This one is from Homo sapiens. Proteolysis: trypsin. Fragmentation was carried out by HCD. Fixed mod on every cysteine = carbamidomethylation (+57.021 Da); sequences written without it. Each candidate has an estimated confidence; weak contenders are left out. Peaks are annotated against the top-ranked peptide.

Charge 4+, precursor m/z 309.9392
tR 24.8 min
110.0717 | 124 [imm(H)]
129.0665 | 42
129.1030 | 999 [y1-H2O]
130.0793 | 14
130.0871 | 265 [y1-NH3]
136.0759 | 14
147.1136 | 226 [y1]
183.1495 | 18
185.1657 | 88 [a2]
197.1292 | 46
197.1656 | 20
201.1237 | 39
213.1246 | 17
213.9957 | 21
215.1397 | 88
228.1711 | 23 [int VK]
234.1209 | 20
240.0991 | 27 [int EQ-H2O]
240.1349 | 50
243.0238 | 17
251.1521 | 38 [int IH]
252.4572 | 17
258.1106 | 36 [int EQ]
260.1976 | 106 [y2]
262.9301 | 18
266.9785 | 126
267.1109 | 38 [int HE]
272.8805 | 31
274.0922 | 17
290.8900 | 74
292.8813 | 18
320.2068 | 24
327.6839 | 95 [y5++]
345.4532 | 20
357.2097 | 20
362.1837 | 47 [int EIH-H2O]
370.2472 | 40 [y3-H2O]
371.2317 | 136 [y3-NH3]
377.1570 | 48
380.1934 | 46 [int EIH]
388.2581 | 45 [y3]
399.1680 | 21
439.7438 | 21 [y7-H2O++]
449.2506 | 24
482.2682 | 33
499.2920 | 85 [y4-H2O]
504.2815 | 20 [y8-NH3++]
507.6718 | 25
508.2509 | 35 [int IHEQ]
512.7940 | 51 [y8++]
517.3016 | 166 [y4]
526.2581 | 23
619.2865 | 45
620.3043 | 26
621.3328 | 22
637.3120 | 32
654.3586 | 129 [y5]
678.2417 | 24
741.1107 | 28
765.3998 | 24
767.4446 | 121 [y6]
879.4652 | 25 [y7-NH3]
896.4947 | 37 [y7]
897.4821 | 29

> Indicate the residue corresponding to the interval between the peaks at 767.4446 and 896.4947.
The spacing of 129.0501 matches glutamate (E), whose residue mass is 129.0426.

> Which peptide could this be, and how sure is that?
* IVKEIHEQLK	confident, 99%

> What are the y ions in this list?
y1, y2, y3, y4, y5, y6, y7 and y8.

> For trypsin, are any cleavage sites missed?
Cleavage did not occur after K3; the total is 1.